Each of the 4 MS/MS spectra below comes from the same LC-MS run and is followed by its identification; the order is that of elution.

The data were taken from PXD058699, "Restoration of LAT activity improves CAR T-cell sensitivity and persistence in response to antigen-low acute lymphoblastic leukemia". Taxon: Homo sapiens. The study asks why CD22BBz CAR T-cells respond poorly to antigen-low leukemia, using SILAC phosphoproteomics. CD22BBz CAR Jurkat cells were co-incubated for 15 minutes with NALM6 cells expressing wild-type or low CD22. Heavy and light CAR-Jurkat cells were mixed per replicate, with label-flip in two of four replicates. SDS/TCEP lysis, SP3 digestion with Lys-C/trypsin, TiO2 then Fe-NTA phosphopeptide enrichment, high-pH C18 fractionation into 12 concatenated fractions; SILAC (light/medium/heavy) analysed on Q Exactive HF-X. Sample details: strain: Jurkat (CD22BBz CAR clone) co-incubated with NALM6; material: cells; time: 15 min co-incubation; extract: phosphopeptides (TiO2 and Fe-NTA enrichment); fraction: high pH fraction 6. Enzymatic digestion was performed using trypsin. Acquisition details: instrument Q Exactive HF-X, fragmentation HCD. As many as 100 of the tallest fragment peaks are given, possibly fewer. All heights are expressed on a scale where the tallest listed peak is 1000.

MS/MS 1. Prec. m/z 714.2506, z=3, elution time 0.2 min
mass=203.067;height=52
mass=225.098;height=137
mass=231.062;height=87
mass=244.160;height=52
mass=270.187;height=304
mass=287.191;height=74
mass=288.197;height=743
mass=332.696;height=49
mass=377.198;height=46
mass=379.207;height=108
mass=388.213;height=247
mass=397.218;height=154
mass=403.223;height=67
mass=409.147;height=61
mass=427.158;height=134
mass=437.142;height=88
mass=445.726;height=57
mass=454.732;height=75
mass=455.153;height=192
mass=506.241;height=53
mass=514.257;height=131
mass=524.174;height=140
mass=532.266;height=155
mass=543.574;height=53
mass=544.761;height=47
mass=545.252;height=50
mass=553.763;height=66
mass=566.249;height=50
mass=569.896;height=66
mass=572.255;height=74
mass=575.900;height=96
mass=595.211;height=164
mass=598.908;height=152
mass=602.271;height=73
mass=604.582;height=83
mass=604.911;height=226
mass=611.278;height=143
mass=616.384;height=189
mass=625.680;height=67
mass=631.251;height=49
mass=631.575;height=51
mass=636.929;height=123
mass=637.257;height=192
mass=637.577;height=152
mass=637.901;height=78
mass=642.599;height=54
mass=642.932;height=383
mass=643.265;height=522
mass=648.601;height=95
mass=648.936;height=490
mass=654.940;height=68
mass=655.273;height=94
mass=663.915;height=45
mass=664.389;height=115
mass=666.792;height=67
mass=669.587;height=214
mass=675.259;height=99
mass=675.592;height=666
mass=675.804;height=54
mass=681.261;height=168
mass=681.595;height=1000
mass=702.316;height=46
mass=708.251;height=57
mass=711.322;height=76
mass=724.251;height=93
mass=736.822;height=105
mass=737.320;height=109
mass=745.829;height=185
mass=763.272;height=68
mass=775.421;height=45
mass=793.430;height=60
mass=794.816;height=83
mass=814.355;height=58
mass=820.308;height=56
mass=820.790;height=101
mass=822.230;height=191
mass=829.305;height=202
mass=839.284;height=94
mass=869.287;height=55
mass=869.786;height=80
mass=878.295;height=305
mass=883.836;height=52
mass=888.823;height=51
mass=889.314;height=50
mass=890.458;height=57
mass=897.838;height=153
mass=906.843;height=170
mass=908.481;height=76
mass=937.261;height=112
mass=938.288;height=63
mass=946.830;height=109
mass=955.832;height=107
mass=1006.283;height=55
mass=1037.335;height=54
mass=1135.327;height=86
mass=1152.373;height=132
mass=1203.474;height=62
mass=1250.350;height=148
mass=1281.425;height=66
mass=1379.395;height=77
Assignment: DDSHS(+79.97)AEDS(+79.97)EDEK(+4.03)EDHK(+4.03) (confidence 0.90)
What each peak is: 681.60 = precursor-H3PO4³⁺ | 288.20 = y2 | 878.30 = b15-H3PO4²⁺ | 270.19 = y2-H2O | 388.21 = y6-H2O²⁺ | 455.15 = b4 | 822.23 = b7 | 595.21 = b6-H3PO4 | 532.27 = y4 | 397.22 = y6²⁺ | 1250.35 = b11-H3PO4 | 611.28 = y10-H3PO4²⁺ | 524.17 = b5-H3PO4 | 225.10 = internal SH | 427.16 = a4 | 514.26 = y4-H2O | 664.39 = y5 | 937.26 = b8 | 946.83 = b16-H3PO4²⁺ | 820.79 = b14-H3PO4²⁺ | 839.28 = b8-H3PO4 | 724.25 = b7-H3PO4 | 437.14 = b4-H2O | 231.06 = b2 | 1135.33 = b10-H3PO4 | 794.82 = y13-H3PO4²⁺ | 1379.40 = b12-H3PO4 | 711.32 = y12-H3PO4²⁺ | 454.73 = y7²⁺ | 625.68 = b11-H3PO4²⁺ | 403.22 = y3 | 553.76 = y9-H3PO4²⁺ | 793.43 = y6 | 445.73 = y7-H2O²⁺ | 708.25 = precursor-H2O³⁺ | 1006.28 = b9-H3PO4 | 675.80 = y11-H3PO4²⁺ | 506.24 = internal EDEK(+4.03) | 203.07 = a2 | 332.70 = y5²⁺ | 377.20 = internal DEK(+4.03) | 775.42 = y6-H2O

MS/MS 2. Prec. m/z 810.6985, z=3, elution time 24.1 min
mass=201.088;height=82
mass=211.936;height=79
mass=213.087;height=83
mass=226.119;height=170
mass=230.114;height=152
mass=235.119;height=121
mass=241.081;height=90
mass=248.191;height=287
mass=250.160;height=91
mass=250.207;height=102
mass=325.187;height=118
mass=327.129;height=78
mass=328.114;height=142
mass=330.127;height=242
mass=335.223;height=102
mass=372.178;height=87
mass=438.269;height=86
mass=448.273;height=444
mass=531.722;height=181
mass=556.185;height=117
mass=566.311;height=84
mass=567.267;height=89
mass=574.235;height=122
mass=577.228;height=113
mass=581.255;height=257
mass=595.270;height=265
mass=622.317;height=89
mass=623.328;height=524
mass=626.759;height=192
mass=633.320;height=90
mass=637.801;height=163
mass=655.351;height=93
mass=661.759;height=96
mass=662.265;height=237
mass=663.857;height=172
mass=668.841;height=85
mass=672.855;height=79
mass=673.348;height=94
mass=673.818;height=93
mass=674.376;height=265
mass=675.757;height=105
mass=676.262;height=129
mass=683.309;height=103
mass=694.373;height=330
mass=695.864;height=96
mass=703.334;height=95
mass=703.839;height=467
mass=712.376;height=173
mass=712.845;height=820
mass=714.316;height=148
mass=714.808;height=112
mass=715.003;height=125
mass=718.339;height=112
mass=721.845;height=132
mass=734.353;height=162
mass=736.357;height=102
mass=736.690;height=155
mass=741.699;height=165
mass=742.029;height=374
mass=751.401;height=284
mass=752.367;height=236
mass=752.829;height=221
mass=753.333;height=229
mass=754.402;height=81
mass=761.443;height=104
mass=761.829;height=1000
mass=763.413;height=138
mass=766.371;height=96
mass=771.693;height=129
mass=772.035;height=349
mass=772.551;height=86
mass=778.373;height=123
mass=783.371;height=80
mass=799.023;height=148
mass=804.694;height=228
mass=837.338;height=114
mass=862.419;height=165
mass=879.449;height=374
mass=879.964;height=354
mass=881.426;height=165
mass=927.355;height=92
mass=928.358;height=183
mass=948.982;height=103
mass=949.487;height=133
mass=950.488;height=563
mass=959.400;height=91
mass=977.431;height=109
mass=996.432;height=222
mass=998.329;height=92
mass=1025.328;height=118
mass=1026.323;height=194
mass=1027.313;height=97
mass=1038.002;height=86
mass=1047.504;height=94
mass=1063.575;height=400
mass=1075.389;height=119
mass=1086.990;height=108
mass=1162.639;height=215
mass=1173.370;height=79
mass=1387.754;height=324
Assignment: QESC(+57.02)S(+79.97)PHHPQVLAQQGSGSSPK(+4.03) (confidence 0.95) or QES(+79.97)C(+57.02)SPHHPQVLAQQGSGSSPK(+4.03) (confidence 0.05)
Same sequence; the site is what is uncertain.
What each peak is, taking the likeliest candidate: 950.49 = y10 | 623.33 = y7 | 1063.58 = y11 | 879.45 = y9 | 879.96 = y17²⁺ | 694.37 = y14²⁺ | 1387.75 = y14 | 248.19 = y2 | 751.40 = y8 | 804.69 = precursor-H2O³⁺ | 1162.64 = y12 | 1026.32 = b8-NH3 | 862.42 = y9-NH3 | 734.35 = y8-NH3 | 230.11 = a2 | 328.11 = b3-NH3 | 676.26 = b11-NH3²⁺ 13C | 1025.33 = b8-H2O | 325.19 = internal PQV | 1086.99 = y20²⁺ | 675.76 = b11-NH3²⁺ | 335.22 = y3 | 241.08 = b2-NH3 | 372.18 = internal PHH | 1038.00 = y20-H3PO4²⁺ | 438.27 = internal PQVL | 566.31 = y6 | 754.40 = y15-NH3²⁺ | 327.13 = b3-H2O

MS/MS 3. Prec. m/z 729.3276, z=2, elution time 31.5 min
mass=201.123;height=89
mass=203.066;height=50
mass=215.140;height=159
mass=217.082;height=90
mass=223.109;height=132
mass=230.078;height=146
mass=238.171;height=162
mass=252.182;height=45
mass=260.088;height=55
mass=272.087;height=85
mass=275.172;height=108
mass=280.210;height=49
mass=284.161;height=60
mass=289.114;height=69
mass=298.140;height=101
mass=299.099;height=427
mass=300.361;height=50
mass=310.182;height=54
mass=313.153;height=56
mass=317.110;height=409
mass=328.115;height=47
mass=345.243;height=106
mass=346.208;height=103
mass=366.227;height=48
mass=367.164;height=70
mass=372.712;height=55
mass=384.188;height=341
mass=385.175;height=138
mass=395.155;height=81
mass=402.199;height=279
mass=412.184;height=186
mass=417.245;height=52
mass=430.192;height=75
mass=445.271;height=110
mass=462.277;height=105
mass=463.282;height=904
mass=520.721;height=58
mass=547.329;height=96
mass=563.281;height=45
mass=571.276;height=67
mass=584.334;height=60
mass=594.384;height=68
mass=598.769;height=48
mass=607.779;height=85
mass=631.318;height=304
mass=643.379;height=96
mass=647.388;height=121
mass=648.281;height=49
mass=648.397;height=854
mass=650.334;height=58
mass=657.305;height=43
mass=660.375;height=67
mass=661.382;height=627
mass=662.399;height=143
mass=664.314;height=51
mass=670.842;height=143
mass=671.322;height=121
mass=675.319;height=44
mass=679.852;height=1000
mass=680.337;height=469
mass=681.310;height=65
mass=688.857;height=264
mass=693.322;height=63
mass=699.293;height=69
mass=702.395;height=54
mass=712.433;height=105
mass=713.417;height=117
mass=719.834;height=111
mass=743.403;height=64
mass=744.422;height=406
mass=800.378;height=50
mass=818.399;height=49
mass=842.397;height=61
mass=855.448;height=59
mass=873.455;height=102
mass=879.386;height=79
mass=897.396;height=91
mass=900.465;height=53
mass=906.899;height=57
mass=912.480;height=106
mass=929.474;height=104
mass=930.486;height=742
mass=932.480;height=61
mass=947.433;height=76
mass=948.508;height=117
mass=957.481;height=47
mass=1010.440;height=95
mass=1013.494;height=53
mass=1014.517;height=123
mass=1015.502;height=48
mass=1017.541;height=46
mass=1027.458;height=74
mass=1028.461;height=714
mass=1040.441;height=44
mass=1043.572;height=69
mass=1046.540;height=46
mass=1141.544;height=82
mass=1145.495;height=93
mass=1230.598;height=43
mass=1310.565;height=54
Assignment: GGDSIGET(+79.97)PTPGASK(+4.03) (confidence 0.99)
What each peak is: 463.28 = y5 | 930.49 = y10-H3PO4 | 1028.46 = y10 | 661.38 = y7 | 680.34 = precursor-H3PO4²⁺ | 299.10 = b4-H2O | 317.11 = b4 | 744.42 = y8-H3PO4 | 402.20 = a5 | 412.18 = b5-H2O | 238.17 = y2 | 230.08 = b3 | 445.27 = y5-H2O | 873.46 = y9-H3PO4 | 897.40 = b10-H3PO4 | 201.12 = internal SI | 1141.54 = y11 | 430.19 = b5 | 289.11 = a4 | 1043.57 = y11-H3PO4 | 699.29 = b8-H3PO4 | 571.28 = y11²⁺ | 842.40 = y8 | 313.15 = internal PGAS | 372.71 = y8-H3PO4²⁺ | 260.09 = internal GDS | 203.07 = internal DS | 366.23 = y4

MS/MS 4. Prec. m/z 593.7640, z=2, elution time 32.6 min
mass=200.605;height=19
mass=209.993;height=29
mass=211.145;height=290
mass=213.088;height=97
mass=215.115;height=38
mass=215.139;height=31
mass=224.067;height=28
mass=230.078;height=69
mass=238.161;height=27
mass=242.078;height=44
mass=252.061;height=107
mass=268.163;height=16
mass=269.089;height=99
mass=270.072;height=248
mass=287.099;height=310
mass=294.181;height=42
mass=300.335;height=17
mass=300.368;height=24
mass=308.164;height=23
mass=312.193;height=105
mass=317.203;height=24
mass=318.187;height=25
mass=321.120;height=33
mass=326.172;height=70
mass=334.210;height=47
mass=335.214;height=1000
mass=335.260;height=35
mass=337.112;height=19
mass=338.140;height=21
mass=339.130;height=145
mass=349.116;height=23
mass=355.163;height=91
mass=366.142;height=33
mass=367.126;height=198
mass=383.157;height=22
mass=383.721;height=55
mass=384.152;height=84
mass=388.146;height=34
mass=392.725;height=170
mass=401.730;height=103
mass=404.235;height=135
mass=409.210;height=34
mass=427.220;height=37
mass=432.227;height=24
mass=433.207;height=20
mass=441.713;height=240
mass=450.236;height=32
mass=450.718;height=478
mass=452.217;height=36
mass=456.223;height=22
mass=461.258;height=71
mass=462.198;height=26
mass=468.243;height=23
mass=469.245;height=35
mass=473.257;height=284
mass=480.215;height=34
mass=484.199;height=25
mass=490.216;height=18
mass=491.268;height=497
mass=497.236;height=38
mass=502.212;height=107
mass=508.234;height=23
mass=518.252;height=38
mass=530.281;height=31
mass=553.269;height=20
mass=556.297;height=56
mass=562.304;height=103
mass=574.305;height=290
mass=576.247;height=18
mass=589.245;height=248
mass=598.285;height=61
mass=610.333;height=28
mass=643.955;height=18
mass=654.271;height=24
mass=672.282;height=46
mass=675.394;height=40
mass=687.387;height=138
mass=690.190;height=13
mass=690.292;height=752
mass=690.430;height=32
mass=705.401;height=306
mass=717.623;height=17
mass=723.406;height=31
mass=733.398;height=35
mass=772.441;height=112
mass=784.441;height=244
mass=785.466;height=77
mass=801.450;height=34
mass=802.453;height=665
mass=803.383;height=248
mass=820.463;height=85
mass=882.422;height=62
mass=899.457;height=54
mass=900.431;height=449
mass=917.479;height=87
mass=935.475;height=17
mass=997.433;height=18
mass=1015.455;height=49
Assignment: GNDPLTSS(+79.97)PGR(+6.02) (confidence 0.99)
What each peak is: 335.21 = y3 | 690.29 = y6 | 802.45 = y8-H3PO4 | 491.27 = y5-H3PO4 | 450.72 = y8²⁺ | 900.43 = y8 | 287.10 = b3 | 705.40 = y7-H3PO4 | 211.15 = internal PL | 270.07 = b3-NH3 | 803.38 = y7 | 589.25 = y5 | 441.71 = y8-H2O²⁺ | 367.13 = b4-NH3 | 404.24 = y4-H3PO4 | 502.21 = y4 | 312.19 = internal PLT | 401.73 = y8-H3PO4²⁺ | 269.09 = b3-H2O | 213.09 = internal DP | 917.48 = y9-H3PO4 | 384.15 = b4 | 326.17 = internal DPL | 230.08 = internal ND | 882.42 = y8-H2O | 598.29 = b6 | 1015.46 = y9 | 672.28 = y6-H2O | 294.18 = internal PLT-H2O | 497.24 = b5 | 427.22 = internal DPLT | 469.25 = a5 | 366.14 = b4-H2O | 215.14 = internal LT | 238.16 = y2 | 484.20 = y4-H2O | 318.19 = y3-NH3 | 317.20 = y3-H2O | 508.23 = y9²⁺